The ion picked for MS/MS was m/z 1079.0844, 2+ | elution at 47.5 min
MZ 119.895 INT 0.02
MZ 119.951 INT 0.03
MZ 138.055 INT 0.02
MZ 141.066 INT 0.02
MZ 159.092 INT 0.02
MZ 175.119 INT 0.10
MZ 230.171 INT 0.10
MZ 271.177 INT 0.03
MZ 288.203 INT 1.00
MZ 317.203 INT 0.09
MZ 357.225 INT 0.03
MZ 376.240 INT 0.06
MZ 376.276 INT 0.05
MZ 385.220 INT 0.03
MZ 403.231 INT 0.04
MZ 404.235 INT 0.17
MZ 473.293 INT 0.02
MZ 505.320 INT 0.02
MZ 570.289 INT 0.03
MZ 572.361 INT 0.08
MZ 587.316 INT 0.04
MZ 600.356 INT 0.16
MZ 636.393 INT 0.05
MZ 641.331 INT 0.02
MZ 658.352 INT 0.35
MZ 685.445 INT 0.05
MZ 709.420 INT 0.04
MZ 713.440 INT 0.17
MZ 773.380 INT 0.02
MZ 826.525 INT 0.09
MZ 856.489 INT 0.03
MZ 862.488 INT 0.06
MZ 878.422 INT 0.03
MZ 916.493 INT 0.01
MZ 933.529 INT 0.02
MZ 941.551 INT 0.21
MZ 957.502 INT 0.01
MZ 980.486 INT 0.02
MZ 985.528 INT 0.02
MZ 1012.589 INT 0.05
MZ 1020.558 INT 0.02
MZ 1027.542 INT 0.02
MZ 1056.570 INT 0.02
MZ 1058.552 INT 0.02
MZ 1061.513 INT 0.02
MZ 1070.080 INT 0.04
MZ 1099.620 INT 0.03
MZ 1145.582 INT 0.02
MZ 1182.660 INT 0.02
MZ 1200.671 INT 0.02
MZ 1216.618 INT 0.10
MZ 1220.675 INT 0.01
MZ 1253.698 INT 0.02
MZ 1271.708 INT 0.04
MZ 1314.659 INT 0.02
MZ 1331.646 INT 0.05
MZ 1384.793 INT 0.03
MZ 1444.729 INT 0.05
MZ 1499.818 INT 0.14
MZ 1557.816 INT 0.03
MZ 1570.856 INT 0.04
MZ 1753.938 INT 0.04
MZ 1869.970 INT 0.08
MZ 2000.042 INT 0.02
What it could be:
1. (+229.16)-SSPVIIDASTAIDAPSN(+0.98)LR 99%
PTMs: a TMT 6/10/11-plex tag on the N-terminus and deamidation on N17 | Monoisotopic mass: 2156.1528 Da | Precursor error: +0.7 ppm | Cleavages seen: 16 of 18 | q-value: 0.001 | Protein: Fibronectin (Fn1, P11276) | Species: Mus musculus | Observed mass: 2156.154 Da
Ion assignments: y1 (175.119), y2 (288.203), y3 (403.231), y5 (587.316), y6 (658.352), y7 (773.380), y9 (957.502), y10 (1058.552), y11 (1145.582), y12 (1216.618), y13 (1331.646), y14 (1444.729), y15 (1557.816), y17 (1753.938), b1 (317.203), b2 (404.235), b4 (600.356), b5 (713.440), b6 (826.525), b7 (941.551), b8 (1012.589), b9 (1099.620), b10 (1200.671), b11 (1271.708), b12 (1384.793), b13 (1499.818), b14 (1570.856), b17 (1869.970), y2-NH3 (271.177), y3-H2O (385.220), y5-NH3 (570.289), y6-NH3 (641.331), b10-H2O (1182.660), b11-H2O (1253.698), a2 (376.240), a3 (473.293), a4 (572.361), a5 (685.445), prec-H2O++ (1070.080), whole tag (230.171)

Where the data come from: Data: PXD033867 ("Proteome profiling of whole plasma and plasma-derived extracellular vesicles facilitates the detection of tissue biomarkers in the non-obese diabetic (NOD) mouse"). Taxonomy: Mus musculus. Experimental condition: strain: NOD; fraction: HiRIEF fraction 02. Enzyme: trypsin. Measured on Q Exactive HF (HCD).